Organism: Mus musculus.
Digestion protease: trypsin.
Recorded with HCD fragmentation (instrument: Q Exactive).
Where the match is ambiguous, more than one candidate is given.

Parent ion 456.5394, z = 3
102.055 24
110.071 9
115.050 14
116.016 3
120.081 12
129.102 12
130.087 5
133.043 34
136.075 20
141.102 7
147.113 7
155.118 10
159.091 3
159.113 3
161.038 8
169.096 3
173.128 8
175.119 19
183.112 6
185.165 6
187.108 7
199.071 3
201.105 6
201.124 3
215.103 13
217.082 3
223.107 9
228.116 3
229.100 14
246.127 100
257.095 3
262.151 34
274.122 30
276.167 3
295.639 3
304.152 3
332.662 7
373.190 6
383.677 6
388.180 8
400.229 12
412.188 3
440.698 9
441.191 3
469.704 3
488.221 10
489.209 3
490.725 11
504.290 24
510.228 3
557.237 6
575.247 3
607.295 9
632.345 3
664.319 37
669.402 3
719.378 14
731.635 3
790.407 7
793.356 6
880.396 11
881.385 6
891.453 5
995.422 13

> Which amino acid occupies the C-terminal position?
Residue: arginine (R).

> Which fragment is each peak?
y1 at 175.119, y2 at 262.151, y3 at 504.290, y4 at 664.319, y4^2 at 332.662, y5 at 793.356, y6 at 880.396, y6^2 at 440.698, y7 at 995.422, b2 at 274.122, b3 at 373.190, b4 at 488.221, b5 at 575.247, y5-H2O^2 at 388.180, y7-H2O^2 at 489.209, b5-H2O at 557.237, a1 at 133.043, a2 at 246.127, int. VD-CO at 187.108, int. SE-H2O at 199.071, int. VD at 215.103, int. SE at 217.082, imm. E at 102.055

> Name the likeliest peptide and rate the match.
C(cam)IVDSEC(cam)K(gg)SR
ID confidence: confident, 99%